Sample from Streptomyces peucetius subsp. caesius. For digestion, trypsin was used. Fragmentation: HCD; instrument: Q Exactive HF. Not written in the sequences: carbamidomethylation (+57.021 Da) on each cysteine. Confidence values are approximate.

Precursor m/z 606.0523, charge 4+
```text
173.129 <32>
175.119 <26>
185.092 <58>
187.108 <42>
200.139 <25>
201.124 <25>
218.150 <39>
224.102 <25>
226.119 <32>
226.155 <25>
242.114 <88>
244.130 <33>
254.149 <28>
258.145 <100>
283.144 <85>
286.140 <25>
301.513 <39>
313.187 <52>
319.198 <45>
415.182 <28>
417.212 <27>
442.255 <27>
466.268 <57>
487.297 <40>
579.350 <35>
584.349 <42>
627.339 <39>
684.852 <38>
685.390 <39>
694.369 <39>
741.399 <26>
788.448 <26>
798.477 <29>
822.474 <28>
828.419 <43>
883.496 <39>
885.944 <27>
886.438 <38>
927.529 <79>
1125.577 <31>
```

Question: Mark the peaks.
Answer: {"y2 +AK": 218.150, "y3 +T": 319.198, "y4 +F": 466.268, "y5 +I": 579.350, "y6 +D": 694.369, "y7 +K": 822.474, "y10 +TSD": 1125.577, "y11 2+ +K": 627.339, "y12 2+ +D": 684.852, "y13 2+ +I": 741.399, "y15 2+ +SS": 828.419, "y16 2+ +D": 885.944, "b2 +SP": 185.092, "b3 +G": 242.114, "y2-H2O": 200.139, "y2-NH3": 201.124, "b3-H2O": 224.102, "internal DK": 244.130, "internal PGV": 254.149, "internal PGVY": 417.212, "y16 2+ isotope": 886.438}

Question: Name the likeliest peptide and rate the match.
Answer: SPGVYFDSSIDKTSDKDIFTAK [99%]

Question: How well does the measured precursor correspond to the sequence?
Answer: Referenced to the computed m/z of 606.0510, the error is +2.2 ppm.